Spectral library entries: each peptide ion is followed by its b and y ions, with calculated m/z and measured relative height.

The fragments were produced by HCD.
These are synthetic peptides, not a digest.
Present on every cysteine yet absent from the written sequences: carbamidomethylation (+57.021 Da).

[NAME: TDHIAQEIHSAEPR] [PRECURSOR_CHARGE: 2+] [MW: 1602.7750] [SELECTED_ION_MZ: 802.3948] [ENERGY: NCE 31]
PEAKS
> 175.119:70 (y1)
> 272.172:509 (y2)
> 354.141:829 (b3)
> 401.214:30 (y3)
> 467.225:230 (b4)
> 472.251:40 (y4)
> 538.262:140 (b5)
> 559.283:160 (y5)
> 569.286:30 (y10 2+)
> 625.828:40 (y11 2+)
> 666.321:60 (b6)
> 694.357:300 (y12 2+)
> 696.342:260 (y6)
> 751.871:50 (y13 2+)
> 795.363:130 (b7)
> 809.426:160 (y7)
> 908.447:80 (b8)
> 938.469:250 (y8)
> 1045.506:40 (b9)
> 1066.528:300 (y9)
> 1132.538:30 (b10)
> 1137.565:999 (y10)
> 1203.575:60 (b11)
> 1250.649:260 (y11)
> 1332.618:120 (b12)

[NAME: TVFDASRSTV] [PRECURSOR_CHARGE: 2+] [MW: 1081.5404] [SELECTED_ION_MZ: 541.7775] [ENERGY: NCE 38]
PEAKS
> 118.086:20 (y1)
> 201.123:290 (b2)
> 462.267:30 (y4)
> 549.299:130 (y5)
> 620.336:639 (y6)
> 735.363:470 (y7)
> 864.421:60 (b8)
> 882.432:999 (y8)
> 981.500:20 (y9)

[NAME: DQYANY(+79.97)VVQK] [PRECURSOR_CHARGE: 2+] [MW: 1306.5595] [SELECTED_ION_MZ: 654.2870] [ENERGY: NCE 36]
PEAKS
> 147.113:140 (y1)
> 244.093:999 (b2)
> 275.171:180 (y2)
> 374.240:240 (y3)
> 407.156:120 (b3)
> 473.308:120 (y4)
> 478.193:10 (b4)
> 716.338:130 (y5)
> 830.381:280 (y6)
> 901.418:340 (y7)
> 1064.481:160 (y8)

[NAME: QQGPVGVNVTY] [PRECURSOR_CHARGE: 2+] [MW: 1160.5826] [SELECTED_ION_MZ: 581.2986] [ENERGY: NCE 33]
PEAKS
> 182.081:819 (y1)
> 257.124:60 (b2)
> 283.129:999 (y2)
> 510.267:150 (b5)
> 567.289:390 (b6)
> 666.357:320 (b7)
> 780.400:669 (b8)
> 879.468:140 (b9)

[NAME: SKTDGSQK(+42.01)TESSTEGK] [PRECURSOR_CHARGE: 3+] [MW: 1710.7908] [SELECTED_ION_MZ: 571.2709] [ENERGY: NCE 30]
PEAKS
> 147.113:50 (y1)
> 204.134:260 (y2)
> 216.134:330 (b2)
> 333.177:120 (y3)
> 419.693:90 (y8 2+)
> 432.209:140 (b4)
> 434.225:120 (y4)
> 437.717:250 (b8 2+)
> 488.241:160 (b9 2+)
> 504.746:150 (y9 2+)
> 521.257:310 (y5)
> 552.762:60 (b10 2+)
> 568.775:40 (y10 2+)
> 576.262:140 (b6)
> 608.289:749 (y6)
> 704.321:220 (b7)
> 737.331:849 (y7)
> 838.379:999 (y8)
> 874.427:190 (b8)
> 1008.484:200 (y9)